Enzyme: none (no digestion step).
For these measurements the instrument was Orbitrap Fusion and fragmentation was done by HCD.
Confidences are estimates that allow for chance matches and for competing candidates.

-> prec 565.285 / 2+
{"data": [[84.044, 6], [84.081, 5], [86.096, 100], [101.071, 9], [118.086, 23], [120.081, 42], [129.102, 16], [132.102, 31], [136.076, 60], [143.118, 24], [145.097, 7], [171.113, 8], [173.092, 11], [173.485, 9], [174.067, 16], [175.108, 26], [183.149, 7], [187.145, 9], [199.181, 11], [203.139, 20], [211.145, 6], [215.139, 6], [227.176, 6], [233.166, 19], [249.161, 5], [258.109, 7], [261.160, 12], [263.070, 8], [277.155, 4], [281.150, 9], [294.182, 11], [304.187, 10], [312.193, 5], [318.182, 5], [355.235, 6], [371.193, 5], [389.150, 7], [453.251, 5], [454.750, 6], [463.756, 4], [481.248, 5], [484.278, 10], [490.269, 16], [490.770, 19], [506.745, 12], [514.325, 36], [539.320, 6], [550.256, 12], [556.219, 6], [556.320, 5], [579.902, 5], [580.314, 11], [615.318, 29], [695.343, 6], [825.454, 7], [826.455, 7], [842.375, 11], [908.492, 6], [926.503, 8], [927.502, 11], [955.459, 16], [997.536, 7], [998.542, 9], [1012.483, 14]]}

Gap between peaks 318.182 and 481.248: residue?
Spacing 163.066 -> tyrosine (Y), residue mass 163.063.

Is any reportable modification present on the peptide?
Yes. Modification list: oxidation on M7.

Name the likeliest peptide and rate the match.
FLGYVDM(+15.99)LGV (prob. 99%)

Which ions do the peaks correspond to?
- y1, 118.09
- y2, 175.11
- y5, 550.26
- b2, 261.16
- b3, 318.18
- b4, 481.25
- b5, 580.31
- b6, 695.34
- b7, 842.38
- b8, 955.46
- b9, 1012.48
- a2, 233.17
- a4, 453.25
- int. LG-CO, 143.12
- int. LG, 171.11
- int. DM(+15.99), 263.07
- immonium L/I, 86.10
- immonium F, 120.08
- immonium Y, 136.08
Likely co-fragmented peptide: LLQEMPLTAL [z=2] - y1 132.10, y2 203.14, b2 227.18, y3 304.19, b3 355.24, b4 484.28, y5 514.33, b5 615.32, b7 825.45, b8 926.50, b9 997.54